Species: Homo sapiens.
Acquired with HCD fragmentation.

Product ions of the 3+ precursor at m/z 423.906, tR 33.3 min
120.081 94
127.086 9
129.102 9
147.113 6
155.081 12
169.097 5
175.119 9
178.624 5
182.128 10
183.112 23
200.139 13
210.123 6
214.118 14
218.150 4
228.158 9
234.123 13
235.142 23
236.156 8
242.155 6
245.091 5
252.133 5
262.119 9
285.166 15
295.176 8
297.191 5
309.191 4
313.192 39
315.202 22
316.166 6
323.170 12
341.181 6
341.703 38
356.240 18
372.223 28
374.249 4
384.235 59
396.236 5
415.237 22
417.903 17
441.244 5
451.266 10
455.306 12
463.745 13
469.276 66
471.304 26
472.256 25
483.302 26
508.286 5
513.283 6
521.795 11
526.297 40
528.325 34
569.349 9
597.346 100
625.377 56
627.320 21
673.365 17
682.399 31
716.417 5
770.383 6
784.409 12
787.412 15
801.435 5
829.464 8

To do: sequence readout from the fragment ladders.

The precursor sits at m/z 423.906 with charge 3+, so the neutral mass is 1268.696 Da.

y series, reading in from the C-terminus, initial value water plus a proton (19.018):
y1 147.113: +128.095 = K
y2 218.150: +71.037 = A
y3 315.202: +97.052 = P
y4 372.223: +57.021 = G
y5 469.276: +97.053 = P
y6 526.297: +57.021 = G
y7 673.365: +147.068 = F
y8 787.412: +114.047 = N
From the final y ion to the whole peptide (MH+): 482.29 = an open gap

Reading from the N-terminal end, the b series starts at a proton (1.007):
b2 285.166: +284.159 = perhaps Q + R (order unknown)
b3 384.235: +99.069 = V
b4 483.302: +99.067 = V
b5 597.346: +114.044 = N
b7 801.435: +204.089 = perhaps F + G (order unknown)

Together the steps give <gap 284.159>VVNFGPGPAK, with each open stretch written as its mass.

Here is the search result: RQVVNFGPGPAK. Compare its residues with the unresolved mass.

Gap 284.159 -> RQ (284.160)
The whole peptide comes to 1268.699 Da, against 1268.696 measured.

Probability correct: 99%
Assignments: 120.081 imm. F, 127.086 internal-GP-CO, 129.102 y1-H2O+, 147.113 y1+, 155.081 internal-GP, 169.097 internal-PA, 200.139 y2-H2O+, 214.118 internal-VN, 218.150 y2+, 234.123 internal-NF-CO, 235.142 y5++, 242.155 b4++, 252.133 internal-PGP, 262.119 internal-NF, 285.166 b2+, 297.191 y3-H2O+, 315.202 y3+, 323.170 internal-PGPA, 356.240 a3+, 372.223 y4+, 384.235 b3+, 417.903 p-H2O+++, 441.244 internal-QVVN, 455.306 a4+, 469.276 y5+, 483.302 b4+, 526.297 y6+, 569.349 a5+, 597.346 b5+, 673.365 y7+, 770.383 y8-NH3+, 784.409 b7-NH3+, 787.412 y8+, 801.435 b7+